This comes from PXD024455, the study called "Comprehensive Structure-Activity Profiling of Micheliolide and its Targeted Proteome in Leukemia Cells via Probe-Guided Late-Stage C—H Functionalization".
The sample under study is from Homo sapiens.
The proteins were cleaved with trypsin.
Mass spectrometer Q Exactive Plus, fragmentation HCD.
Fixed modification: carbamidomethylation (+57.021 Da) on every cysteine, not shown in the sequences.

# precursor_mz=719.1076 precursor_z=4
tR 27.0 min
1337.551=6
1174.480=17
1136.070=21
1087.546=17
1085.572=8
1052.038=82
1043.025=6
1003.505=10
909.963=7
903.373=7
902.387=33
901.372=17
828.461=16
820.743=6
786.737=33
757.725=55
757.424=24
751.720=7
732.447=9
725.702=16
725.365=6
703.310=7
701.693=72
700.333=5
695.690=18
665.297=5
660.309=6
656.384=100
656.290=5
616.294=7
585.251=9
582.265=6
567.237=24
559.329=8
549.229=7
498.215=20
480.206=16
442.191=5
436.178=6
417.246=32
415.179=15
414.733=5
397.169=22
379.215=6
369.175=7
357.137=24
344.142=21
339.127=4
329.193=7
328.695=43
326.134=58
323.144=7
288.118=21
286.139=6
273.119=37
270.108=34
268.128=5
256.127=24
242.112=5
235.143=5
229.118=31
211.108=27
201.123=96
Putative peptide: EVDATSPAPSTSSTVKTEGAEATPGAQKR - 0.90
Precursor error: -1.3 ppm; Backbone bonds with an ion: 13 of 28; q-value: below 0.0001; Protein: Gamma-interferon-inducible protein 16 (IFI16, Q16666); Residues: 101-129; Measured neutral mass: 2872.401 Da; Residues whose order the peaks leave open: E1-V2, S10-E18, G19-E21, G25-R29
Interpreted peaks: {"201.123": "a2", "211.108": "b2-H2O", "229.118": "b2", "256.127": "int. SPA", "270.108": "int. DAT-H2O", "286.139": "int. VDA", "288.118": "int. DAT", "326.134": "b3-H2O", "328.695": "y6++", "344.142": "b3", "379.215": "y7++", "397.169": "b4-H2O", "414.733": "y8++", "415.179": "b4", "498.215": "b5-H2O", "559.329": "y5", "585.251": "b6-H2O", "656.384": "y6", "701.693": "y21+++", "725.365": "y22+++", "757.424": "y7", "757.725": "y23+++", "786.737": "y24+++", "828.461": "y8", "1003.505": "y20++", "1043.025": "y21-H2O++", "1052.038": "y21++", "1085.572": "y11", "1087.546": "y22++", "1136.070": "y23++"}